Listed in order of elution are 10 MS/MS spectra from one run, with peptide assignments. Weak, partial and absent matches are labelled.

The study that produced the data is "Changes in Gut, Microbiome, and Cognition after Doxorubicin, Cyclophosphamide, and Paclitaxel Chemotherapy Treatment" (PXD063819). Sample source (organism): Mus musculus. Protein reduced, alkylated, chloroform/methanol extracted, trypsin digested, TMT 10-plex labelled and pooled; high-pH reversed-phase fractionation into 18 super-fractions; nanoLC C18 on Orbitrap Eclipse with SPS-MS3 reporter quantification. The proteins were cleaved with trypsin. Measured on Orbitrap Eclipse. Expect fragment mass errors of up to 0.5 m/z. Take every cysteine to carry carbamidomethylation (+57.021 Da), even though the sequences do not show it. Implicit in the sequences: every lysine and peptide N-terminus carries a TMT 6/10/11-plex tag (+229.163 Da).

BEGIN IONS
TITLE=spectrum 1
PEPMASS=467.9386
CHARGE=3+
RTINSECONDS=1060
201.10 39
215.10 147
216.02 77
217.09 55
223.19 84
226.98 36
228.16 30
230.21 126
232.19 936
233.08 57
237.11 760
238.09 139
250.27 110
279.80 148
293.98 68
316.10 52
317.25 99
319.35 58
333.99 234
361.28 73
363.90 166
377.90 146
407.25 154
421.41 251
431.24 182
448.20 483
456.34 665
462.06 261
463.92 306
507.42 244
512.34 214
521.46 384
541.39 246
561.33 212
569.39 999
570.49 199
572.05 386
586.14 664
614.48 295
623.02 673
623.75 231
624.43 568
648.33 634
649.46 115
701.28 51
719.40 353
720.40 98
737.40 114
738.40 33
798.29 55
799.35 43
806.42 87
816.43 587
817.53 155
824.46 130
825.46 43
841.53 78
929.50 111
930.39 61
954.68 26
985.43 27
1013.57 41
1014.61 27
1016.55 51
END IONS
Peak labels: 569.39: b3-NH3 | 232.19: y2 | 237.11: b2 2+ | 586.14: b9 2+ | 648.33: y6 | 816.43: y8 | 448.20: y4 | 521.46: b8 2+ | 719.40: y7 | 614.48: b10 2+ | 462.06: precursor-H2O 3+ | 421.41: b6 2+ | 512.34: b8-H2O 2+ | 561.33: y5 | 570.49: b3-NH3 isotope | 431.24: y4-NH3 | 817.53: y8 isotope | 215.10: y2-NH3 | 377.90: b5 2+ | 824.46: b6-NH3 | 649.46: y6 isotope | 929.50: y9 | 317.25: b1 | 720.40: y7 isotope | 841.53: b6 | 361.28: y3 | 930.39: y9 isotope | 825.46: b6-NH3 isotope | 954.68: b7
Rank 1: SRLPASLSEGR - 0.99
Mods: only the fixed ones | Cleavages seen: 10 of 10 | Source protein: Mucin-2 (Fcgbp, E9Q9C6)

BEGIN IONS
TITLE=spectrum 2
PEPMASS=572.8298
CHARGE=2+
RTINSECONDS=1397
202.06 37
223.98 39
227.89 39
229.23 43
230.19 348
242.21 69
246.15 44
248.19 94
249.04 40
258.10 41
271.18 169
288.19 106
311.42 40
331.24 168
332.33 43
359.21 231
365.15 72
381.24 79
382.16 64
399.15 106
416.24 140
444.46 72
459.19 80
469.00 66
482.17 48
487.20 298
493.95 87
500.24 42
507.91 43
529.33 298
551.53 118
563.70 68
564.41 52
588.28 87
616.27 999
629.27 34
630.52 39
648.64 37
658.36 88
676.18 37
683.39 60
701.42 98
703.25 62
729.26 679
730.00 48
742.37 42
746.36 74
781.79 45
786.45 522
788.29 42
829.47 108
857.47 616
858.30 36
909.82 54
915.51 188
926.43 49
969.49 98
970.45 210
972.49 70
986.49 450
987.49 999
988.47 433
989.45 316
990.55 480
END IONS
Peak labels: 616.27: y5 | 729.26: b5 | 857.47: b6 | 786.45: y7 | 529.33: b3 | 487.20: y4 | 359.21: b1 | 970.45: b7 | 271.18: y2-NH3 | 331.24: a1 | 416.24: y3 | 829.47: a6 | 288.19: y2 | 399.15: y3-NH3 | 701.42: a5 | 658.36: b4 | 858.30: b6 isotope
Rank 1: EAVEAQIR - 0.60; or EGAELQLR - 0.25; or anything else - 0.15
The fragments do not clearly separate these candidates.

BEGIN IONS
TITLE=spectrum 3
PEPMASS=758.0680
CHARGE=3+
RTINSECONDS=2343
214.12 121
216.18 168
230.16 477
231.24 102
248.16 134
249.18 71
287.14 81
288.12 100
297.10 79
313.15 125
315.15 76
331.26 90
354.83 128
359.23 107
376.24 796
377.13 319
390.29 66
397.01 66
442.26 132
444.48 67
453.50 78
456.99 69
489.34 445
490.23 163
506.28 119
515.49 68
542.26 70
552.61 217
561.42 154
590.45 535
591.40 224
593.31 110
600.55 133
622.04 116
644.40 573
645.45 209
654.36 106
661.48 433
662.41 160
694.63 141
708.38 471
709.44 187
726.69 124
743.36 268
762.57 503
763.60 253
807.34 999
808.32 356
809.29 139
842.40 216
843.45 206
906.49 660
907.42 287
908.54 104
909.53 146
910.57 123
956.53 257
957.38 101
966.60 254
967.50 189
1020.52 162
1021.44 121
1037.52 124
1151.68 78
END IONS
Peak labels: 807.34: b5 | 376.24: y1 | 906.49: b6 | 644.40: y4-NH3 | 590.45: y3 | 762.57: y5 | 708.38: b4 | 489.34: y2 | 661.48: y4 | 808.32: b5 isotope | 907.42: b6 isotope | 966.60: y7 | 763.60: y5 isotope | 591.40: y3 isotope | 842.40: b14 2+ | 645.45: y4-NH3 isotope | 967.50: y7 isotope | 709.44: b4 isotope | 490.23: y2 isotope | 1020.52: b7 | 662.41: y4 isotope | 561.42: b8 2+ | 909.53: y6 | 1037.52: y8 | 1021.44: b7 isotope | 506.28: b2 | 593.31: b3 | 359.23: y1-NH3 | 331.26: y4 2+ | 297.10: b3 2+ | 1151.68: y9
Rank 1: M(+15.99)ESDVVNTNAGFTATLK - 0.99
Mods: oxidation on M1 | Cleavages seen: 15 of 16 | Source protein: Sucrase-isomaltase, intestinal (Mgam, A0A571BF69)

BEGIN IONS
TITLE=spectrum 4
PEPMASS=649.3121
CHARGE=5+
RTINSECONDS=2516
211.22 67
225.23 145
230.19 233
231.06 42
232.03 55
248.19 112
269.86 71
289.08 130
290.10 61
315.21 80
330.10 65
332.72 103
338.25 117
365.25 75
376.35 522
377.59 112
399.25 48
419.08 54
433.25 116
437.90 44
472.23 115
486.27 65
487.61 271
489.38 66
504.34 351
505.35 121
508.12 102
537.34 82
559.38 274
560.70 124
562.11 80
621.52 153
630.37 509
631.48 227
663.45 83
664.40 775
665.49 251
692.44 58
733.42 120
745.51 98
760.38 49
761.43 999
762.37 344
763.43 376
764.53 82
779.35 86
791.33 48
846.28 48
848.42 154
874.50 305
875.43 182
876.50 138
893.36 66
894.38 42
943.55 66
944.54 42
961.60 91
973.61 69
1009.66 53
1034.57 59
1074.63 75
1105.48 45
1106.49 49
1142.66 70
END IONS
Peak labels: 761.43: b5 or b14 2+ | 664.40: y3 | 376.35: y1 | 630.37: b4 | 763.43: y4 | 504.34: y2 | 874.50: b6 | 559.38: b3 | 665.49: y3 isotope | 631.48: b4 isotope | 875.43: b6 isotope | 876.50: y5 | 505.35: y2 isotope | 733.42: a5 | 332.72: y3 2+ | 745.51: y4-H2O | 764.53: y4 isotope | 315.21: a1 | 973.61: y6 | 486.27: y2-H2O | 1034.57: b7
Rank 1: ITDAMICAGGSGASSCQGDSGGPLVCQK - 0.90
Mods: only the fixed ones | Cleavages seen: 10 of 27 | Source protein: Chymopasin (Ctrl, Q9ER05)

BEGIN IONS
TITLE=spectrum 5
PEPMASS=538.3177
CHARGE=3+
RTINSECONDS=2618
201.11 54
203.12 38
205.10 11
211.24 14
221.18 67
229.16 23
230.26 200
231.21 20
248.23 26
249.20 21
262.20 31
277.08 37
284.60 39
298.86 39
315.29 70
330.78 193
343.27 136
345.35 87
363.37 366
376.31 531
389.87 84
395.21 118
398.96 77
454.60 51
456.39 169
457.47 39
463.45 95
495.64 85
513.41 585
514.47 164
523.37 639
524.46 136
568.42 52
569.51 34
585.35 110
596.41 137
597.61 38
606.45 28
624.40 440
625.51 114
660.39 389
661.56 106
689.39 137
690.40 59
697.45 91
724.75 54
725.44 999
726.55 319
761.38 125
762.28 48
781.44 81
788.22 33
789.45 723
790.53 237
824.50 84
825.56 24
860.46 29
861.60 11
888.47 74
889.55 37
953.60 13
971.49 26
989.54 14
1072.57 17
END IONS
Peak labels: 725.44: y4 | 789.45: b5 | 523.37: y2 | 513.41: b3 | 376.31: y1 | 624.40: y3 | 660.39: b4 | 363.37: y4 2+ | 726.55: y4 isotope | 790.53: b5 isotope | 330.78: b4 2+ | 456.39: b2 | 514.47: b3 isotope | 343.27: b1 | 524.46: y2 isotope | 395.21: b5 2+ | 625.51: y3 isotope | 661.56: b4 isotope | 495.64: b7 2+ | 824.50: y5 | 888.47: b6 | 315.29: a1 | 457.47: b2 isotope | 889.55: b6 isotope | 262.20: y2 2+ | 606.45: y3-H2O | 825.56: y5 isotope | 1072.57: b8-H2O | 989.54: b7 | 953.60: y6
Rank 1: ILGM(+15.99)EVTTFK - 0.99
Mods: oxidation on M4 | Cleavages seen: 9 of 9 | Source protein: Glyoxalase domain-containing protein 5 (Glod5, Q9D8I3)

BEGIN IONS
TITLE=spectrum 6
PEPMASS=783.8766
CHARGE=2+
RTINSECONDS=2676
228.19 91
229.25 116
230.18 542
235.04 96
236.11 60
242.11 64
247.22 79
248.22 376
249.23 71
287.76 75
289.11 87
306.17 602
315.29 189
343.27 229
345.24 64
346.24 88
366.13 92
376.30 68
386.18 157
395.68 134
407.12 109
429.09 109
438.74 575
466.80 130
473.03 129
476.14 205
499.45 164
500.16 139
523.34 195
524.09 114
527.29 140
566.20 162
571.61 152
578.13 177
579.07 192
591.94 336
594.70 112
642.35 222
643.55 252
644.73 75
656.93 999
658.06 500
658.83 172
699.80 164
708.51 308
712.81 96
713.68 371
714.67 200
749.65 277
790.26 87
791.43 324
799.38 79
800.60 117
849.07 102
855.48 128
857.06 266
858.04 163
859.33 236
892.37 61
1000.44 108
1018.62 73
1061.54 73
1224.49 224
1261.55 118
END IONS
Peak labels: 306.17: y2 | 708.51: b4 | 859.33: y6 | 343.27: b1 | 1224.49: y9 | 315.29: a1 | 855.48: b5 | 1261.55: b8 | 1000.44: b6-H2O | 289.11: y2-NH3 | 1018.62: b6 | 1061.54: y8
Rank 1: IYSDFYQDMR - 0.90
Mods: only the fixed ones | Cleavages seen: 6 of 9 | Source protein: CAR-like soluble protein (Gm1123, Q1RME4)

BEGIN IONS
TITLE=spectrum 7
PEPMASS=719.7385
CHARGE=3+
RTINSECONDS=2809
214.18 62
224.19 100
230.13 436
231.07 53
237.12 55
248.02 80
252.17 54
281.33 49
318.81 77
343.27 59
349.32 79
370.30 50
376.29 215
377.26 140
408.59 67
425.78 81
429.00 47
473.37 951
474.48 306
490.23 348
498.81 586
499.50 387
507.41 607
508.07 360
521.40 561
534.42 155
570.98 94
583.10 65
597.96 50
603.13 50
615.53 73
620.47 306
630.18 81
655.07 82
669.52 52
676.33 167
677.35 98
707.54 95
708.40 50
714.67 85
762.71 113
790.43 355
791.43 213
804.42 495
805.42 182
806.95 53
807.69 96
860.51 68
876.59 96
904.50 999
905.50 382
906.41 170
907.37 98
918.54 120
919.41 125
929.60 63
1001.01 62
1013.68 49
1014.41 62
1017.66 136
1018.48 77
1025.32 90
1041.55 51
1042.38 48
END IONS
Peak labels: 904.50: b5 | 473.37: y2 | 521.40: b6 2+ | 804.42: y5 | 905.50: b5 isotope | 790.43: b4 | 490.23: b2 | 620.47: y3 or b8 2+ | 474.48: y2 isotope | 376.29: y1 | 791.43: b4 isotope | 805.42: y5 isotope | 676.33: b3 | 1017.66: y7 | 918.54: y6 | 707.54: y4 | 570.98: b7 2+ | 349.32: a1 | 1018.48: y7 isotope | 1041.55: b6 | 708.40: y4 isotope
Rank 1: FLWNNHVVNPSFPK - 0.99
Mods: only the fixed ones | Cleavages seen: 11 of 13 | Source protein: Inactive pancreatic lipase-related protein 1 (Pnliprp1, Q5BKQ4)

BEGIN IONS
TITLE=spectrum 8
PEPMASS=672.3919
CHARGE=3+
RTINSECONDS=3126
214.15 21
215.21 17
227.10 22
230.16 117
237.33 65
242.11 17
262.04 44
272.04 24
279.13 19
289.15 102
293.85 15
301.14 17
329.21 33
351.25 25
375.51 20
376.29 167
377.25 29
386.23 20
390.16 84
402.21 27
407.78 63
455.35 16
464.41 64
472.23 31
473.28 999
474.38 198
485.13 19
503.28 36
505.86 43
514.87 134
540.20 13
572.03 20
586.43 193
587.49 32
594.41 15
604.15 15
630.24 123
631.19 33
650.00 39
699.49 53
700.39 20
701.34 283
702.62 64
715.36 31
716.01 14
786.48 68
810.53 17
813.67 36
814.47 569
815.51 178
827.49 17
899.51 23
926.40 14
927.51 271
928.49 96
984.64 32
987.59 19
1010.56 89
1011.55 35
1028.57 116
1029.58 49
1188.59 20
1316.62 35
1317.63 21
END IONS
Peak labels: 473.28: y2 | 814.47: b6 | 701.34: b5 | 927.51: b7 | 474.38: y2 isotope | 586.43: y3 | 376.29: y1 | 514.87: b8 2+ | 630.24: b4 | 1028.57: b8 | 928.49: b7 isotope | 1010.56: b8-H2O | 786.48: a6 | 237.33: y2 2+ | 464.41: b7 2+ | 699.49: y4 | 1029.58: b8 isotope | 505.86: b8-H2O 2+ | 1316.62: b10 | 1011.55: b8-H2O isotope | 329.21: b1 | 631.19: b4 isotope | 587.49: y3 isotope | 715.36: b11 2+ | 377.25: y1 isotope | 1317.63: b10 isotope | 700.39: y4 isotope | 1188.59: b9 | 386.23: b2 | 987.59: y6 | 827.49: y5
Rank 1: VGEDALLTCQLLPK - 0.99
Mods: only the fixed ones | Cleavages seen: 12 of 13 | Source protein: Butyrophilin-like protein 2 (Btnl2, O70355)

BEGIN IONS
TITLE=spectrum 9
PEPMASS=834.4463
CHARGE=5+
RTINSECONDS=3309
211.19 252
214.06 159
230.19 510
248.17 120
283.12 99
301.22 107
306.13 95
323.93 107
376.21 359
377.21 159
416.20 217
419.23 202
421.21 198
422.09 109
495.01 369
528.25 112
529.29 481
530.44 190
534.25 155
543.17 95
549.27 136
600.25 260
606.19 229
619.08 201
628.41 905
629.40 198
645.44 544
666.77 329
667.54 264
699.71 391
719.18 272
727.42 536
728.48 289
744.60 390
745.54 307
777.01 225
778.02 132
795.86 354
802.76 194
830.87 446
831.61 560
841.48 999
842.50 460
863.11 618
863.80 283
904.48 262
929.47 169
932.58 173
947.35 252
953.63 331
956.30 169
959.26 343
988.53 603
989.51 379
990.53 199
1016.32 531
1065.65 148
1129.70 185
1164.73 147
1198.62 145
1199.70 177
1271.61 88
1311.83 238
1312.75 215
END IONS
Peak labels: 841.48: b6 | 628.41: b4 | 863.11: y12 2+ | 988.53: b7 | 645.44: y4 | 727.42: b5 | 529.29: b3 | 842.50: b6 isotope | 830.87: precursor-H2O 5+ | 989.51: b7 isotope | 376.21: y1 | 959.26: b17 2+ | 728.48: b5 isotope | 1311.83: b10 | 777.01: y10 2+ | 416.20: b2 | 1312.75: b10 isotope | 619.08: y7 2+ | 629.40: b4 isotope | 530.44: b3 isotope | 1129.70: b20 2+ | 1198.62: b9
Rank 1: GELVVNFPLIPGHEGAGIVESVGDGVCSM(+15.99)KPGDK - 0.90
Mods: oxidation on M29 | Cleavages seen: 15 of 33 | Source protein: Alcohol dehydrogenase 6A (class V) (Adh6a, E9Q5Z6)

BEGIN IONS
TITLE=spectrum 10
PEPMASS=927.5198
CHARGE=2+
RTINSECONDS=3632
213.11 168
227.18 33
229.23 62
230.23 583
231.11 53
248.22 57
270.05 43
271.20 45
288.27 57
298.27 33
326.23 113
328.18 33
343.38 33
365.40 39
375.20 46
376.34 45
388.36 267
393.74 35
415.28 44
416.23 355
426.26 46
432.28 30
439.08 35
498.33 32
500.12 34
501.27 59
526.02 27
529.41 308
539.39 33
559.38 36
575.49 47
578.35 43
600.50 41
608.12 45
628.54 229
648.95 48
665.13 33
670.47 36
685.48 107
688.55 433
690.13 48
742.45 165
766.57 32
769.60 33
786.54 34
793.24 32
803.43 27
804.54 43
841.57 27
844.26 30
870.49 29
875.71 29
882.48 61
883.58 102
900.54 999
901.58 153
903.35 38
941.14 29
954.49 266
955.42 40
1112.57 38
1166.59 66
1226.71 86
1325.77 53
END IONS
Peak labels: 900.54: y8 | 688.55: y6 | 416.23: b1 | 529.41: b2 | 388.36: a1 | 954.49: b7 | 628.54: b3 | 742.45: b5 | 901.58: y8 isotope | 685.48: b4 | 883.58: y8-NH3 | 1226.71: y12 | 1166.59: b9 | 882.48: y8-H2O | 288.27: y2 | 1325.77: y13 | 575.49: y5 | 375.20: y3 | 271.20: y2-NH3 | 600.50: a3 | 955.42: b7 isotope | 1112.57: y10 | 670.47: y6-H2O | 786.54: y7-NH3 | 803.43: y7
Rank 1: WLVGGPDPDLLSSIR - 0.99
Mods: only the fixed ones | Cleavages seen: 11 of 14 | Source protein: Trehalase (Treh, Q9JLT2)